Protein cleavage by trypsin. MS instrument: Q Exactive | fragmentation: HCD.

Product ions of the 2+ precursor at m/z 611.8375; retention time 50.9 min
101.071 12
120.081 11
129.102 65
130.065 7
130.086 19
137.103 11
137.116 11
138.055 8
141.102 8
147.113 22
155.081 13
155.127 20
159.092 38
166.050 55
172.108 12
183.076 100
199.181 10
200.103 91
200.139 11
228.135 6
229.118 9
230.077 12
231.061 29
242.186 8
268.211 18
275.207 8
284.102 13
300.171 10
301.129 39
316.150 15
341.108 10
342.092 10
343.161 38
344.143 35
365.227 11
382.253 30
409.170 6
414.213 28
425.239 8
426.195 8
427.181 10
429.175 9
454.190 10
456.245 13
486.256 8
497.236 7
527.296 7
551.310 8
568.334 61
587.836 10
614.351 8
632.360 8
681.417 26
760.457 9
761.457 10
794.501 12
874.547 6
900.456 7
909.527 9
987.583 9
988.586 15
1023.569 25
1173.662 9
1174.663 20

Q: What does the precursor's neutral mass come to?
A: With 1.00728 as the proton mass, (m/z − 1.00728) × 2 = 1221.660 Da.

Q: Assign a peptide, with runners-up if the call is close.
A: AQNDLIWNIK(+8) (99%)

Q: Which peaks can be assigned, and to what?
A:
imm Q	101.071
y(1)-H2O+	137.116
y(1)+	155.127
imm W	159.092
a(2)+	172.108
b(2)-NH3+	183.076
b(2)+	200.103
y(2)+	268.211
internal NDL	343.161
y(3)-NH3+	365.227
y(3)+	382.253
internal IWN	414.213
b(4)+	429.175
internal NDLI	456.245
internal LIWN	527.296
y(4)-NH3+	551.310
y(4)+	568.334
y(5)+	681.417
y(6)+	794.501
y(7)+	909.527
y(8)+	1023.569